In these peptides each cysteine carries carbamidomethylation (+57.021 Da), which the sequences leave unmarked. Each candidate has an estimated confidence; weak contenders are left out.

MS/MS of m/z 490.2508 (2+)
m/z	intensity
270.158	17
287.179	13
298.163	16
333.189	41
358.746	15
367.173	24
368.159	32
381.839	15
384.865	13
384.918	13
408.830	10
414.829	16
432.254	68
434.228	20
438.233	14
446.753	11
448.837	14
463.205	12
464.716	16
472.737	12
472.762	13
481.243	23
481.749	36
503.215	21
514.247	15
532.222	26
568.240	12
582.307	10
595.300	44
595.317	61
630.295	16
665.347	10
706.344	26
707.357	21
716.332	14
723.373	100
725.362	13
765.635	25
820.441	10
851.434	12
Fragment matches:
mz,ion
723.373,y6
432.254,y4
595.317,y5
333.189,y3
368.159,b3-NH3
706.344,y6-NH3
367.173,b3-H2O
481.243,precursor-H2O 2+
298.163,y5 2+
716.332,b6-H2O
851.434,y7
Rank 1: QQQYVSAR (confident, 99%)
PTMs: none
Theoretical neutral mass: 978.4883 Da
Cleavages seen: 5 of 7
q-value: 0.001
From protein: Flagellar L-ring protein (flgH, P22606)
Residues: 44-51
Organism: Caulobacter vibrioides
Order taken from the database: S6-R8

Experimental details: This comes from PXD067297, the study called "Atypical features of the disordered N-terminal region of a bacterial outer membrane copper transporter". The sample is from Caulobacter vibrioides NA1000. Experimental condition: strain: NA1000; medium: PYE. The digestion used trypsin. The peptides were measured on timsTOF Pro.